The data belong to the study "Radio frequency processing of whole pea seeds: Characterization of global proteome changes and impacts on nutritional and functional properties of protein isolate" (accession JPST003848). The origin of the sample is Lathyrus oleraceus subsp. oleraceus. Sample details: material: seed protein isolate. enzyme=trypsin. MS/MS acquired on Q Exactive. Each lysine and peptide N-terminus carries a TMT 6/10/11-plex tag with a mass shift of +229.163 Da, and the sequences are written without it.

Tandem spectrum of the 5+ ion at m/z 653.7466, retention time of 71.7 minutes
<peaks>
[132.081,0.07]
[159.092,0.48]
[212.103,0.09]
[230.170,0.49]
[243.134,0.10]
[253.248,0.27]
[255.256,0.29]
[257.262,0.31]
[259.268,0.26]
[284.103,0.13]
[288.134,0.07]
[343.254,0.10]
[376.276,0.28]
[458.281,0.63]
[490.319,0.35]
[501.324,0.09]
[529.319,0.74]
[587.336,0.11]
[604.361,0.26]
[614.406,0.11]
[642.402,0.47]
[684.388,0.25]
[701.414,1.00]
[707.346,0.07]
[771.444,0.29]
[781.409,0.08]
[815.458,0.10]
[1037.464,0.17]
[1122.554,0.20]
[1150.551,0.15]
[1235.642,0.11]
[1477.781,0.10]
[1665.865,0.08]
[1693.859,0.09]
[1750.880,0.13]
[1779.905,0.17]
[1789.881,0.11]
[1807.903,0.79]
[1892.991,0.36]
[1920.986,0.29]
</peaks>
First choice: LDALEPD[-18.0106]NRIESEGGLIETWNPNNK
Assignment confidence: 65%
Other candidates: LDALEPDNRIE[-18.0106]SEGGLIETWNPNNK (10%); LDALEPDNRIES[-18.0106]EGGLIETWNPNNK (5%); anything else (20%)
The peaks do not settle the modification site.
Annotation (top candidate): 159.09 imm(W), 212.10 internal-NP, 230.17 cleaved tag, 243.13 internal-LE, 288.13 internal-TW, 343.25 b1, 376.28 y1, 458.28 b2, 490.32 y2, 501.32 a3, 529.32 b3, 587.34 y3-NH3, 604.36 y3, 614.41 a4, 642.40 b4, 684.39 y4-NH3, 701.41 y4, 707.35 internal-PD[-18.0106]NRIE, 771.44 b5, 815.46 y5, 1477.78 b11, 1665.87 a13, 1693.86 b13, 1750.88 b14, 1779.91 a15, 1789.88 b15-H2O, 1807.90 b15, 1892.99 a16, 1920.99 b16